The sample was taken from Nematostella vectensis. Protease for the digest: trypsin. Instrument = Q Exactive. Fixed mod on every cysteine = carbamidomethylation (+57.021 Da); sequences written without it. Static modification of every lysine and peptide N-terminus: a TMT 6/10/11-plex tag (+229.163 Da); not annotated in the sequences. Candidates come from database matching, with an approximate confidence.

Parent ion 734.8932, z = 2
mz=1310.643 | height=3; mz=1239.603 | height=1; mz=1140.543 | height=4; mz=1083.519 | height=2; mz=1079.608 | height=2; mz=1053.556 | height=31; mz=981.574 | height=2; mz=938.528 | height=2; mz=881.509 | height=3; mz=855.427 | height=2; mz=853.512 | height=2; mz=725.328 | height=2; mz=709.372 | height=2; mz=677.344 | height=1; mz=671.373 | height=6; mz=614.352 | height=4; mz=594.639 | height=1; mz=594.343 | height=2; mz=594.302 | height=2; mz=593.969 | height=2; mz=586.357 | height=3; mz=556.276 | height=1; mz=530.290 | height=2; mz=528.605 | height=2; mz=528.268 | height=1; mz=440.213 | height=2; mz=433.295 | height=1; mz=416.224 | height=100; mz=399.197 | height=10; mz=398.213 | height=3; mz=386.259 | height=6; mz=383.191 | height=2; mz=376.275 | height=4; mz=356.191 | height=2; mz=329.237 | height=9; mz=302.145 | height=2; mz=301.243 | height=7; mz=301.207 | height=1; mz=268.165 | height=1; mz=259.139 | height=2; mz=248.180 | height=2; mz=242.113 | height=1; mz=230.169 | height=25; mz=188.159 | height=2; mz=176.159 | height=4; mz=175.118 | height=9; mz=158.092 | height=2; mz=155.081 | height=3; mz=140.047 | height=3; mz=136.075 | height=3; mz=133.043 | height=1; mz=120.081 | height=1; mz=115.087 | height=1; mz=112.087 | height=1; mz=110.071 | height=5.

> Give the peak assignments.
175.12 = y1 +R | 416.22 = y4 +PGS | 855.43 = y9 | 1083.52 = y11 +PM | 1140.54 = y12 +G | 329.24 = b1 +V | 386.26 = b2 +G | 614.35 = b4 +PM | 671.37 = b5 +G | 881.51 = b7 +PI | 938.53 = b8 +G | 1053.56 = b9 +D | 158.09 = y1-NH3 | 302.15 = y3-NH3 | 398.21 = y4-H2O | 399.20 = y4-NH3 | 301.24 = a1 | 586.36 = a4 | 853.51 = a7 | 155.08 = internal GP | 242.11 = internal PGS | 268.17 = internal GPI | 383.19 = internal PIGD | 112.09 = imm R-NH3 | 230.17 = tag ion

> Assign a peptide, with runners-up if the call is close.
1. VGPMGPIGDPGSR, almost certain, 99%

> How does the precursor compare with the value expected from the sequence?
+0.8 ppm, based on a calculated m/z of 734.8926.